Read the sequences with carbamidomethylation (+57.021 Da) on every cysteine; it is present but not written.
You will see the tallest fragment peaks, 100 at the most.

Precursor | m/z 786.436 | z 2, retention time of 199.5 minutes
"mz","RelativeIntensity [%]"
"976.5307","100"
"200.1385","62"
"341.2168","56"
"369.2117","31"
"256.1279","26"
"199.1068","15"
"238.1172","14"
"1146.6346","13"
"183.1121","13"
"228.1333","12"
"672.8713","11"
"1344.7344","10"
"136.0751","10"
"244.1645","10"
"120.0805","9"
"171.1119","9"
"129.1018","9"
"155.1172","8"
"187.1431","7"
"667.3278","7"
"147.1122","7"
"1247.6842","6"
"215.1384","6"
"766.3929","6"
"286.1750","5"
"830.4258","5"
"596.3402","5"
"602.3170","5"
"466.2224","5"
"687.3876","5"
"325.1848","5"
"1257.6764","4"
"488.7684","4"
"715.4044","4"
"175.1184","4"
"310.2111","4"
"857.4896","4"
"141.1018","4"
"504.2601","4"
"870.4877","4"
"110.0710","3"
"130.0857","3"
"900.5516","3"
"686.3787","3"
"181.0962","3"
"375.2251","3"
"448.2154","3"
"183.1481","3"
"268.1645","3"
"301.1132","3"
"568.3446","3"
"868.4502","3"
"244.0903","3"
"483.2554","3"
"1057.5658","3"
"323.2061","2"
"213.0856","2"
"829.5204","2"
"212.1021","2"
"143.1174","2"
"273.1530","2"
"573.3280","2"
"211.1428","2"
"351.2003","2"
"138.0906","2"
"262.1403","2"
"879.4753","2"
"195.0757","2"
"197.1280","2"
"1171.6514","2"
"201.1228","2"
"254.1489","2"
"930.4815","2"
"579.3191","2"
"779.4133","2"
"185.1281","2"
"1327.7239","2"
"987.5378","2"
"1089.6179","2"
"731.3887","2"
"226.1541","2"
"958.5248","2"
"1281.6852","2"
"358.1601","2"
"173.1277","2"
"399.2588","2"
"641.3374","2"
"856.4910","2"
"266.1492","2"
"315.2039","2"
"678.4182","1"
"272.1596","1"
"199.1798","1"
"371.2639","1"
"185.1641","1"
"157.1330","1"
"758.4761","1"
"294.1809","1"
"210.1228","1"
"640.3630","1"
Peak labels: 147.1122 is y1 +K | 262.1403 is y2 +N(deam) | 375.2251 is y3 +L | 504.2601 is y4 +E | 667.3278 is y5 +Y | 766.3929 is y6 +V | 879.4753 is y7 +I | 976.5307 is y8 +P | 488.7684 is y8++ | 1089.6179 is y9 +I | 1146.6346 is y10 +G | 1247.6842 is y11 +T | 1344.7344 is y12 +P | 672.8713 is y12++ | 228.1333 is b2 +NL | 325.1848 is b3 +P | 483.2554 is b5 +TG | 596.3402 is b6 +I | 129.1018 is y1-H2O | 130.0857 is y1-NH3 | 958.5248 is y8-H2O | 1327.7239 is y12-NH3 | 210.1228 is b2-H2O | 466.2224 is b5-NH3 | 579.3191 is b6-NH3 | 200.1385 is a2 | 568.3446 is a6 | 143.1174 is int(GI-CO) | 171.1119 is int(GI) | 181.0962 is int(PT-H2O) | 183.1481 is int(LP-CO) | 199.1068 is int(PT) | 211.1428 is int(LP) | 238.1172 is int(PTG-H2O) | 254.1489 is int(TGI-H2O) | 256.1279 is int(PTG) | 268.1645 is int(GIP) | 272.1596 is int(TGI) | 310.2111 is int(PIV) | 358.1601 is int(ELN(deam)) | 369.2117 is int(LPTG) | 602.3170 is int(PIVYE) | 715.4044 is int(PIVYEL) | 136.0751 is imm. Y
Possible identities:
1. NLPTGIPIVYELN(deam)K	99%
Theoretical neutral mass: 1570.8607 Da
Bond coverage: 12 of 13
Organism: Homo sapiens
Observed mass: 1570.857 Da
Order not shown by the fragments: N1-L2

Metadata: Material from Homo sapiens was analysed. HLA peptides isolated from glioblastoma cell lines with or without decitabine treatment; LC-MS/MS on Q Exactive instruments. Experimental condition: material: glioblastoma cell line cells. Frag. method: HCD.